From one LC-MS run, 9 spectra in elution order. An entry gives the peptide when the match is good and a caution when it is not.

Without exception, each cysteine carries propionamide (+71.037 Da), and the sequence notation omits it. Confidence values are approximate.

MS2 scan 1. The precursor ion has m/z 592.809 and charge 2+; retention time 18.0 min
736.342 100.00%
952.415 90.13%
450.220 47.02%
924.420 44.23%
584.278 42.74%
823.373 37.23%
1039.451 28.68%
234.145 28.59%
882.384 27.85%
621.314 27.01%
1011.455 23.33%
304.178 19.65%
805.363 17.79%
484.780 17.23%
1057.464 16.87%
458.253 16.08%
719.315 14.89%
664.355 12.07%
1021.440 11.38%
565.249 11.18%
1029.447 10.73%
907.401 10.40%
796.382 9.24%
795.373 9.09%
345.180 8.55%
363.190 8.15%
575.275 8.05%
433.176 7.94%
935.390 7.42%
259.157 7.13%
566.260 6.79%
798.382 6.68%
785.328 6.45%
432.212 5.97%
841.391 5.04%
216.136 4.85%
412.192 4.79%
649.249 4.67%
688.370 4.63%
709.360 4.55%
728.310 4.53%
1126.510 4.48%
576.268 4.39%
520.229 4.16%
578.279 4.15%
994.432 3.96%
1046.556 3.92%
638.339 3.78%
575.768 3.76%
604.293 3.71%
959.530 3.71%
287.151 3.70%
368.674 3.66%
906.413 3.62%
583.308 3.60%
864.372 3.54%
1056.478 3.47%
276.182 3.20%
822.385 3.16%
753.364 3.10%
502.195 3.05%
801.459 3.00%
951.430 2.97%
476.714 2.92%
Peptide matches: unknown
A peptide near this m/z would explain some peaks: RFPGYDSESK/2 at m/z 593.28, with y2 234.145, b2 304.178, y3 363.190, y4 450.220, b4 458.253, y5 565.249, b5 621.314, y6 728.310, b6 736.342, y7 785.328, b7 823.373, y8 882.384, b8 952.415, y9 1029.447, b9 1039.451

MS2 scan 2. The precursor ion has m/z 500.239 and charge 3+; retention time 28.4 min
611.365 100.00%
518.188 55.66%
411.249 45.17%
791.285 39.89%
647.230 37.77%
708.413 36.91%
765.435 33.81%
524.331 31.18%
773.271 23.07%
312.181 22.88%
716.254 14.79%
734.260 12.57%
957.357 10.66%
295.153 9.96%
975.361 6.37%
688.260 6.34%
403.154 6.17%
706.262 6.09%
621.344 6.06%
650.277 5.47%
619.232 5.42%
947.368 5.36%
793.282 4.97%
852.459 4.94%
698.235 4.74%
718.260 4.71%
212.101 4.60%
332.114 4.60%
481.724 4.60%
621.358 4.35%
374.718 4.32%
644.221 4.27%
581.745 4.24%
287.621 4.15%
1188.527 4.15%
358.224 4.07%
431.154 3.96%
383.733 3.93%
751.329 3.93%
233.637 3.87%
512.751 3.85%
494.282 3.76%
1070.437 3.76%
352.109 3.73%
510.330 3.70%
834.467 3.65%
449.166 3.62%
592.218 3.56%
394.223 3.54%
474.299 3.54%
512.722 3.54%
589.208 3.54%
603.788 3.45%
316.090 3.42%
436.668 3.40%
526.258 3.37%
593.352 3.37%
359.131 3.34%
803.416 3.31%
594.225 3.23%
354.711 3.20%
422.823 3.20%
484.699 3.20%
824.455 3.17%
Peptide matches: no peptide assigned

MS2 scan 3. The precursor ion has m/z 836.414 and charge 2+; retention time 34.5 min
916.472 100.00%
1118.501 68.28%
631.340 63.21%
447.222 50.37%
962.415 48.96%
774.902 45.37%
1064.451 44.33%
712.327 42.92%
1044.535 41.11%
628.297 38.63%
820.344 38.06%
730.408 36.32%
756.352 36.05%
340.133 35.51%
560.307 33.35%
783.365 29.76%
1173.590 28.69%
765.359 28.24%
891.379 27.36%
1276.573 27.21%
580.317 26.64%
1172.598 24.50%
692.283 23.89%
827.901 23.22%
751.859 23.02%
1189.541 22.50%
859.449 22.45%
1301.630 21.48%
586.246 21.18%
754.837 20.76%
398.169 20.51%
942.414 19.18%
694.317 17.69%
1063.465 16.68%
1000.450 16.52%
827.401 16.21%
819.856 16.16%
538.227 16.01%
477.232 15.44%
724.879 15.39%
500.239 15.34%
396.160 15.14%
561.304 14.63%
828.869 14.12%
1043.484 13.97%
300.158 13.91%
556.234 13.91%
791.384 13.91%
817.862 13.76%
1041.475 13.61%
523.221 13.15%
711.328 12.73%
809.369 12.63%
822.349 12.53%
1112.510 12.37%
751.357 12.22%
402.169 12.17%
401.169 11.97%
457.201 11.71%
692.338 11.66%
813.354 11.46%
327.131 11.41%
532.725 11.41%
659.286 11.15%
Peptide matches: no confident match

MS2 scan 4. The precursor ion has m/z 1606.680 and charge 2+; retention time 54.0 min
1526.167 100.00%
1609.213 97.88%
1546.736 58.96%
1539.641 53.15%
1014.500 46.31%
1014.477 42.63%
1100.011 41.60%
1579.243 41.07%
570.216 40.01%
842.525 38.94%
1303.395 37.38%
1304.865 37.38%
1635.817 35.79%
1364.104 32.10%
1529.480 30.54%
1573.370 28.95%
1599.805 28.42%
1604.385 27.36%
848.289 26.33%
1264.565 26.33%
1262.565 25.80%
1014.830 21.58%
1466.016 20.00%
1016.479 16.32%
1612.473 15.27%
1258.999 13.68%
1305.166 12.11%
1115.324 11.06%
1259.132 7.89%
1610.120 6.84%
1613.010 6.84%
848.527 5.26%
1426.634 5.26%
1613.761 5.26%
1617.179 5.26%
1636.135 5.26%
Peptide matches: no reliable match

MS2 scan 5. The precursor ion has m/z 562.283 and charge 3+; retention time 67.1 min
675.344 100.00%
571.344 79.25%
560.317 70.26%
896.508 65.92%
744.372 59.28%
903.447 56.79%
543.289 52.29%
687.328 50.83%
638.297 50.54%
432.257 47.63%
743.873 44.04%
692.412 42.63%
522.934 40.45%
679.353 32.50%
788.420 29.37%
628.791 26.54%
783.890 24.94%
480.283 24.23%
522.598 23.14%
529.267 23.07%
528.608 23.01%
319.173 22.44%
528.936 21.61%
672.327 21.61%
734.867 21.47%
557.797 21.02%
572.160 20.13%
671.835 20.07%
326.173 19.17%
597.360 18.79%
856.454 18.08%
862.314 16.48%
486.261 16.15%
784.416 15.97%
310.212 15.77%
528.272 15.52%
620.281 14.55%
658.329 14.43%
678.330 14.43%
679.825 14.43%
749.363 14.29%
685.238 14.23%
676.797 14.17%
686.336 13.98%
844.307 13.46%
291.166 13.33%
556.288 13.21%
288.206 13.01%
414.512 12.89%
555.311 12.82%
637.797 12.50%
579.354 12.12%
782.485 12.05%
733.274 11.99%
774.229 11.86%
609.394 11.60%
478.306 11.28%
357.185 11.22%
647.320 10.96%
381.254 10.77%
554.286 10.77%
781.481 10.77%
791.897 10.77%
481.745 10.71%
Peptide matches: no peptide assigned
A peptide near this m/z would explain some peaks: IKESLPIDIDQLSGR/3 at m/z 561.98, with y3 319.173, y4 432.257, y5 560.317, b5 571.344, y6 675.344, b7 781.481, y7 788.420, b8 896.508, y8 903.447

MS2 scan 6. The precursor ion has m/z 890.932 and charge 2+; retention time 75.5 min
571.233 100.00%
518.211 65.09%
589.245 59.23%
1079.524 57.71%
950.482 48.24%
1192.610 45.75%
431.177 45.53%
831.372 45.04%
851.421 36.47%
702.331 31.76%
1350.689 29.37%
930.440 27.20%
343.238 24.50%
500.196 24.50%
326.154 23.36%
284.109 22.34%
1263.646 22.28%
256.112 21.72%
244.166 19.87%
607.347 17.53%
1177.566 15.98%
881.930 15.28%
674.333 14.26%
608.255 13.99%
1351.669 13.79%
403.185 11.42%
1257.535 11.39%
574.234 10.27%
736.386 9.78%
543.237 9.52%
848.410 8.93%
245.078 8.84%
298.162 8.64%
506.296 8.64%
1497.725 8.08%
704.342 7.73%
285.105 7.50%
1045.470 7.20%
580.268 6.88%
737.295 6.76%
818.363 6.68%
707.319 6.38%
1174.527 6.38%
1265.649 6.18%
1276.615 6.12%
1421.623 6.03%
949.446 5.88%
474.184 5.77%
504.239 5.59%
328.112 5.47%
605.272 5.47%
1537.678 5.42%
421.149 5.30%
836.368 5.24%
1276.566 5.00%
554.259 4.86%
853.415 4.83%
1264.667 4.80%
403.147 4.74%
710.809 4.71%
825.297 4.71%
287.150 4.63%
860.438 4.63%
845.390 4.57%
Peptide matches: unidentified

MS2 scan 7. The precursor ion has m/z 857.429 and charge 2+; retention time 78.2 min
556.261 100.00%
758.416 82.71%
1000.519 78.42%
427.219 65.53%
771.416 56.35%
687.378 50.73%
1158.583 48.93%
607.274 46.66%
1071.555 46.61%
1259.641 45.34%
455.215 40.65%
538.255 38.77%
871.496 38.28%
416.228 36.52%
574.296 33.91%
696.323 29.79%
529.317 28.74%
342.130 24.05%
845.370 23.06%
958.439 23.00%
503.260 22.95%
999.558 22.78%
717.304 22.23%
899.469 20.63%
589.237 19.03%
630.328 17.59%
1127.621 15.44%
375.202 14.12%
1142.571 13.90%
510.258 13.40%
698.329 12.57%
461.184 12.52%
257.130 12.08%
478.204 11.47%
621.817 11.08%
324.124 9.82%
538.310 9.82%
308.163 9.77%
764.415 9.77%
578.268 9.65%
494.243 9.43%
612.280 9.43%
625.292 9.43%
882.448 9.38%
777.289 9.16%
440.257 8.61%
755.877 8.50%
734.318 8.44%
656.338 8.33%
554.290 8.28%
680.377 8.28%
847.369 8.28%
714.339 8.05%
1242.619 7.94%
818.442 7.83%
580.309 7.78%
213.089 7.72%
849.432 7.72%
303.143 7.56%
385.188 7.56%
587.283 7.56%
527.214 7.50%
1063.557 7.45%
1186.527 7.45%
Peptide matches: no peptide assigned

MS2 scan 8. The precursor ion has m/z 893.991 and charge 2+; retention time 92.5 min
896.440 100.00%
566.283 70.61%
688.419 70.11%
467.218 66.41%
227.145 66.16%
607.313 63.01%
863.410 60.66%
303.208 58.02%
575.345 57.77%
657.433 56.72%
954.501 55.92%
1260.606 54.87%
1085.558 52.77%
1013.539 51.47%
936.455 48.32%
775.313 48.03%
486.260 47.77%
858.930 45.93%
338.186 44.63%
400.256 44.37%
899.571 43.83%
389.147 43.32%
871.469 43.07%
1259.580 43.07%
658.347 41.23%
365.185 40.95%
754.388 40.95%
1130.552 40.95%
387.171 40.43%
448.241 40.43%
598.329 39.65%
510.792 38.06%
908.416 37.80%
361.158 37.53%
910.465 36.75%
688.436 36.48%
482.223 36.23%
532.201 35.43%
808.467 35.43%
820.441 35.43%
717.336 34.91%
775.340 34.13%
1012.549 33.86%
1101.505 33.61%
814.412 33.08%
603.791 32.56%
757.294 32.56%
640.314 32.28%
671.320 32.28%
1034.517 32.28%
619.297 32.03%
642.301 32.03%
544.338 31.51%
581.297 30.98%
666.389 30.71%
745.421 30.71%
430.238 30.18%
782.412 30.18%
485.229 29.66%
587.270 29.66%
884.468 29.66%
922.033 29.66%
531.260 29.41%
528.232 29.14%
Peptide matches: none found

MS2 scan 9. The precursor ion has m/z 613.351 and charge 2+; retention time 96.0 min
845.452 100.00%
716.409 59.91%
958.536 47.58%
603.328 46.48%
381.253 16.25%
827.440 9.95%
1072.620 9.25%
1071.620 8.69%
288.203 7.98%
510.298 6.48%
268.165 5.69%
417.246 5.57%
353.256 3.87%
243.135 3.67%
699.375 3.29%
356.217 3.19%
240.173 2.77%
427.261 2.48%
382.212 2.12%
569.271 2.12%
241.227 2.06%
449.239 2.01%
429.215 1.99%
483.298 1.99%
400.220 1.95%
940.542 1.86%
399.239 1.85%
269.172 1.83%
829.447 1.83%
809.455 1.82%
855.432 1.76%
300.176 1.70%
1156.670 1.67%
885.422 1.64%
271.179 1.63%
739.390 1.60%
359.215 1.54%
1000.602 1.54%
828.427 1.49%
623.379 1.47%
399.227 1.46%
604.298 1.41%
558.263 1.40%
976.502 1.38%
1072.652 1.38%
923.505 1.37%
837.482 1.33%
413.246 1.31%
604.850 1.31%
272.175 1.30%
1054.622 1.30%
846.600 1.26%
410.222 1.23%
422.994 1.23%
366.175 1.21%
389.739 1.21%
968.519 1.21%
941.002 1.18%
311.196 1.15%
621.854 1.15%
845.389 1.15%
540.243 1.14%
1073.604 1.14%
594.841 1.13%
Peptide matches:
1. GPLLESLGGRAR 60%
2. none of these 40%
Peak identities:
845.452 100.00% "y8"
716.409 59.91% "y7"
958.536 47.58% "y9"
603.328 46.48% "?"
381.253 16.25% "b4"
827.440 9.95% "y8-H2O"
1072.620 9.25% "y10 isotope"
1071.620 8.69% "y10"
288.203 7.98% "?"
510.298 6.48% "b5"
268.165 5.69% "b3"
417.246 5.57% "?"
353.256 3.87% "?"
243.135 3.67% "int. LE"
699.375 3.29% "y7-NH3"
356.217 3.19% "int. LLE"
240.173 2.77% "a3"
427.261 2.48% "?"
382.212 2.12% "?"
569.271 2.12% "?"
241.227 2.06% "?"
449.239 2.01% "?"
429.215 1.99% "?"
483.298 1.99% "?"
400.220 1.95% "?"
940.542 1.86% "y9-H2O"
399.239 1.85% "?"
269.172 1.83% "?"
829.447 1.83% "?"
809.455 1.82% "?"
855.432 1.76% "?"
300.176 1.70% "?"
1156.670 1.67% "?"
885.422 1.64% "?"
271.179 1.63% "?"
739.390 1.60% "?"
359.215 1.54% "?"
1000.602 1.54% "?"
828.427 1.49% "y8-NH3"
623.379 1.47% "?"
399.227 1.46% "?"
604.298 1.41% "?"
558.263 1.40% "?"
976.502 1.38% "?"
1072.652 1.38% "?"
923.505 1.37% "?"
837.482 1.33% "?"
413.246 1.31% "?"
604.850 1.31% "parent-NH3++"
272.175 1.30% "?"
1054.622 1.30% "?"
846.600 1.26% "?"
410.222 1.23% "?"
422.994 1.23% "?"
366.175 1.21% "?"
389.739 1.21% "?"
968.519 1.21% "?"
941.002 1.18% "?"
311.196 1.15% "?"
621.854 1.15% "?"
845.389 1.15% "?"
540.243 1.14% "?"
1073.604 1.14% "?"
594.841 1.13% "?"

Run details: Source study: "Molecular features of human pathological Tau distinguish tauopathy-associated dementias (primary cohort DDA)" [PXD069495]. organism=Homo sapiens. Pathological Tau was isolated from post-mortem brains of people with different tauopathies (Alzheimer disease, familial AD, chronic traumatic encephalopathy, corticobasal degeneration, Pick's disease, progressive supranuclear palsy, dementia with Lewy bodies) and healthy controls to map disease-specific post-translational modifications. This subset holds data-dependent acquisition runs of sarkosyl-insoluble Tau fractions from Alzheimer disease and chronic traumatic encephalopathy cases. Recorded for this sample: material: cerebral cortex; clinical group: chronic traumatic encephalopathy; extract: sarkosyl-insoluble fraction. Digested with trypsin. Measured on timsTOF Pro.